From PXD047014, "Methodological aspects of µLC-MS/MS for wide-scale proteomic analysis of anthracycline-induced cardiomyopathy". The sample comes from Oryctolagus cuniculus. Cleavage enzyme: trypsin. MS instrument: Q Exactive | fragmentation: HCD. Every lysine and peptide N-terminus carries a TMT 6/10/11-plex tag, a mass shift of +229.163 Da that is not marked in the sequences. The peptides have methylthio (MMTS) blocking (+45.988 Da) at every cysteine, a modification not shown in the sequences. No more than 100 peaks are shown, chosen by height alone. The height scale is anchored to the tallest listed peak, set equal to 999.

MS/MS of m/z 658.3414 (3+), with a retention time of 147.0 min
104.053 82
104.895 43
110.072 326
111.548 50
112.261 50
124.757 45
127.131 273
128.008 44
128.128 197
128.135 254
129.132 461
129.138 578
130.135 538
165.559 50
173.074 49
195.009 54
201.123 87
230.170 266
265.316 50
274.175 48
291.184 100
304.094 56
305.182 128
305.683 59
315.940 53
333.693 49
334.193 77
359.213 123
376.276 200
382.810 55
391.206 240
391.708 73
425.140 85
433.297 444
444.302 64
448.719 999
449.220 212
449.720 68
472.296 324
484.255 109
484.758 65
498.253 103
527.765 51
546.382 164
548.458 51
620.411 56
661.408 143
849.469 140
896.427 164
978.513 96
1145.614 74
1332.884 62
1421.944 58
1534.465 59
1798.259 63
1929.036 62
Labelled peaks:
376.28	y1 +K
433.30	y2 +G
546.38	y3 +L
661.41	y4 +D
849.47	y6 +GM
978.51	y7 +E
359.21	b1 +E
472.30	b2 +I
305.18	b3++ +H
333.69	b4++ +G
391.21	b5++ +N[+0.9840]
896.43	b6 +D
448.72	b6++
498.25	b7++ +V
444.30	a2
304.09	internal GMD
425.14	internal HGN[+0.9840]D
104.05	imm(M)
110.07	imm(H)
230.17	tag ion
127.13	reporter ion
128.13	reporter ion
128.14	reporter ion
129.13	reporter ion
129.14	reporter ion
130.14	reporter ion
305.68	b3++ M+1
391.71	b5++ M+1
449.22	b6++ M+1
449.72	b6++ M+2
Putative IDs:
  EIHGN[+0.9840]DVEGMDLGK - almost certain, 99%
Mods: deamidation on N5; Calculated mass: 1971.9977 Da; Mass error: +2.3 ppm; Protein: Myozenin 2 (MYOZ2, A0A5F9C8L8)